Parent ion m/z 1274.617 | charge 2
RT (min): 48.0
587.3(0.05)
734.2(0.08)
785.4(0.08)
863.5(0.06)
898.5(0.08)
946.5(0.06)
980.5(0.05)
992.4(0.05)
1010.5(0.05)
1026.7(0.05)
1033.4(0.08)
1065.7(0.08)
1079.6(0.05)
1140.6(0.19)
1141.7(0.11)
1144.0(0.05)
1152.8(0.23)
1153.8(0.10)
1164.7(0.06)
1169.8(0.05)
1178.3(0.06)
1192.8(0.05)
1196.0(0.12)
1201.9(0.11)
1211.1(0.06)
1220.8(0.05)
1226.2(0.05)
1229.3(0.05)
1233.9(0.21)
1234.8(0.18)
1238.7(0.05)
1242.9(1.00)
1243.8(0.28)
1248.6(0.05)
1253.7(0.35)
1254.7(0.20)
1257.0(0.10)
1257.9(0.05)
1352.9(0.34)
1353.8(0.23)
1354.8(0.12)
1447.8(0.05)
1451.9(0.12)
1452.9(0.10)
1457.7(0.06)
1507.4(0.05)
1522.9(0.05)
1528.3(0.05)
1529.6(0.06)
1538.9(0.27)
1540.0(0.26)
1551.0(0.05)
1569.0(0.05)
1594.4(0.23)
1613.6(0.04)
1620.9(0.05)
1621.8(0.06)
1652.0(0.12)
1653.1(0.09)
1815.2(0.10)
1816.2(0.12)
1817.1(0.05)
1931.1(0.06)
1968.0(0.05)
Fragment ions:
  785.4 y6
  898.5 y7
  1026.7 y8
  1140.6 y9
  1253.7 y10
  1352.9 y11
  1451.9 y12
  1538.9 y13
  1652.0 y14
  1815.2 y15
  1065.7 y18 2+
  1152.8 y19 2+
  734.2 b6
  1010.5 b8
  1522.9 b13
  992.4 b8-H2O
  1079.6 b9-H2O
  1141.7 y9 iso1
  1254.7 y10 iso1
  1353.8 y11 iso1
  1452.9 y12 iso1
  1540.0 y13 iso1
  1653.1 y14 iso1
  1816.2 y15 iso1
Top candidate: M[Oxidation]PC[Propionamide]AEDYLSVVLNQLC[Carbamidomethyl]VLHEK (prob. 65%)
Precursor neutral mass: 2547.219 Da

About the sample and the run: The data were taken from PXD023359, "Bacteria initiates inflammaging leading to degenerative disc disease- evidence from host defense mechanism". Taxon: Homo sapiens. Sample details: clinical group: herniated disc. Protease for the digest: trypsin. How were the spectra acquired? On LTQ Orbitrap Velos, using CID. Fragment m/z values are accurate only to about 0.5.